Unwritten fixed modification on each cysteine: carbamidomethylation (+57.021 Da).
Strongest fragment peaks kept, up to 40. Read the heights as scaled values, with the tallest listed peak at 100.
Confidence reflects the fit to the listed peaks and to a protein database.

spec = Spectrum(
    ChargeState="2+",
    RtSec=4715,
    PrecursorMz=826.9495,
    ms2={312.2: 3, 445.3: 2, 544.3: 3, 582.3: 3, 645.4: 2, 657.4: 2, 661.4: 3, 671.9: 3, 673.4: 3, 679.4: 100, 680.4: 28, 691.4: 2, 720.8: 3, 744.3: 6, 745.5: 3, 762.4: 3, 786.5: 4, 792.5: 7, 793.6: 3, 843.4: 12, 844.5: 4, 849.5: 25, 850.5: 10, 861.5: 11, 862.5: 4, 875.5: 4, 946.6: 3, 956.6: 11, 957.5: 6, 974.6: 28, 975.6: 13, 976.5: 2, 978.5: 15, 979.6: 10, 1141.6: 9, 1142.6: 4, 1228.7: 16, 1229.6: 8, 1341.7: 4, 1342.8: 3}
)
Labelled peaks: 582.3 y5, 679.4 y6 +P, 792.5 y7 +L, 849.5 y8 +G, 978.5 y9 +E, 1141.6 y10 +Y, 1228.7 y11 +S, 1341.7 y12 +I, 720.8 y13++ +V, 312.2 b3 +LVV, 861.5 b8, 974.6 b9 +L, 661.4 y6-H2O, 657.4 b6-H2O, 786.5 b7-H2O, 843.4 b8-H2O, 956.6 b9-H2O, 946.6 a9, 680.4 y6 13C, 793.6 y7 13C, 850.5 y8 13C, 862.5 b8 13C, 957.5 b9-H2O 13C, 975.6 b9 13C, 979.6 y9 13C, 1142.6 y10 13C, 1229.6 y11 13C, 1342.8 y12 13C
Putative peptide: LVVISYEGLPGSQYK (firm, 99%)
PTMs: none; Precursor error: +1.4 ppm; Explained intensity: 90%; Backbone bonds with an ion: 9 of 14; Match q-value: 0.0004; Protein: Probable cytosol aminopeptidase (pepA, Q600J3); Position in protein: 211-225; Order not shown by the fragments: L1-V2, G11-K15

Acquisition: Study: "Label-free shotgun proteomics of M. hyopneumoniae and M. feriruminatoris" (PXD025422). Organisms in this study: Mesomycoplasma hyopneumoniae 232 and Mycoplasma feriruminatoris. Conditions of this sample: strain: 232; material: cells; medium: Hayflick medium without glucose with 0.5% sodium pyruvate; time: 48 h growth. Proteins were subjected to digestion with trypsin. Recorded with CID fragmentation (instrument: LTQ Orbitrap Velos). Fragment masses are of low resolution, good to about 0.5 m/z.